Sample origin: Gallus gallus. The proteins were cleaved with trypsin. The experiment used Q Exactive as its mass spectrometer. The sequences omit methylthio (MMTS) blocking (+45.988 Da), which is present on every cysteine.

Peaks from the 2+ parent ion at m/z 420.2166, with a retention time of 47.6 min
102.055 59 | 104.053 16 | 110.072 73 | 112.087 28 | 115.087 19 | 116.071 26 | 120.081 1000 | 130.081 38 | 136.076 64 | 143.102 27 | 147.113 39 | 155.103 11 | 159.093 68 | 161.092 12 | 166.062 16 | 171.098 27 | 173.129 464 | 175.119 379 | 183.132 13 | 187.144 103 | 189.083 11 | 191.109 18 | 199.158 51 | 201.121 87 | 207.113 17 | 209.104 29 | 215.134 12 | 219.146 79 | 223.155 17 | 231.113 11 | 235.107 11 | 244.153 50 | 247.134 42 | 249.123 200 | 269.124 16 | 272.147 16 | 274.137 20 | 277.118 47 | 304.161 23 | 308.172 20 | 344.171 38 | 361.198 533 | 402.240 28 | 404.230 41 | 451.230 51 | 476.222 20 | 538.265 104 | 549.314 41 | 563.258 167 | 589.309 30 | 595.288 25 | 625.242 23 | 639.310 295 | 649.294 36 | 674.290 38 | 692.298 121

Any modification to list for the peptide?
No.

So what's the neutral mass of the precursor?
In daltons, 838.419, from (m/z − 1.00728) × 2.

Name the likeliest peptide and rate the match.
* SLTSFER (confident, 98%)

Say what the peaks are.
Imm-F = 120.081, a2 = 173.129, y1 = 175.119, y5 = 639.310, int. FE-CO = 249.123, y4 = 538.265, b2 = 201.121, Imm-E = 102.055, y3 = 451.230, int. FE = 277.118, Imm-R-NH3 = 112.087, y2 = 304.161, int. SF-CO = 207.113, int. SF = 235.107

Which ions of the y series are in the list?
y1, y2, y3, y4 and y5.

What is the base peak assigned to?
Identity of m/z 120.081: Imm-F - the immonium ion of phenylalanine.

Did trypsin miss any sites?
There are none.